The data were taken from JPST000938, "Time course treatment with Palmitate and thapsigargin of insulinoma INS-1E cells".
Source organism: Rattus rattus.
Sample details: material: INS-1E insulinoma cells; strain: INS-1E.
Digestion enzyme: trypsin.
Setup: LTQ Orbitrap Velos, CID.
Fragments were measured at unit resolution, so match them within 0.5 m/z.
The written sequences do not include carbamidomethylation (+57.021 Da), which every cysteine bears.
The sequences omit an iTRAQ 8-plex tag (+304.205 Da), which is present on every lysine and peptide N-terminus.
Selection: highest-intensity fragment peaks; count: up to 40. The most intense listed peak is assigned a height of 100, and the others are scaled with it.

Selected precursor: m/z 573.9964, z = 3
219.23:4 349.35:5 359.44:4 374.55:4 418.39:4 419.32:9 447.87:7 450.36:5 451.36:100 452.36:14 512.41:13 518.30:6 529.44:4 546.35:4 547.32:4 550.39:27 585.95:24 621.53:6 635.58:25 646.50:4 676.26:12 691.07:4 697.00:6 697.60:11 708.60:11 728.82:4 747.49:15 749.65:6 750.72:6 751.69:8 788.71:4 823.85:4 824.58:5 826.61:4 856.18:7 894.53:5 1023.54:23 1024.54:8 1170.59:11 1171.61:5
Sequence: LEEAFEFVK [near certain]
Mods: only the fixed ones; Error: -1.8 ppm; Bonds covered: 7 of 8; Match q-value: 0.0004; Protein match: Dual specificity protein phosphatase 4 (Dusp4, Q62767); Position in protein: 304-312; Precursor neutral mass: 1718.967 Da; Residues the ladder does not order: none
Ion assignments: y3++ at 349.35 | b1 at 418.39 | b5++ at 447.87 | y1 at 451.36 | y1 isotope at 452.36 | b6++ at 512.41 | y2 at 550.39 | b7++ at 585.95 | b8++ at 635.58 | b3 at 676.26 | y3 at 697.60 | b4 at 747.49 | y4 at 826.61 | b5 at 894.53 | b6 at 1023.54 | b6 isotope at 1024.54 | b7 at 1170.59 | b7 isotope at 1171.61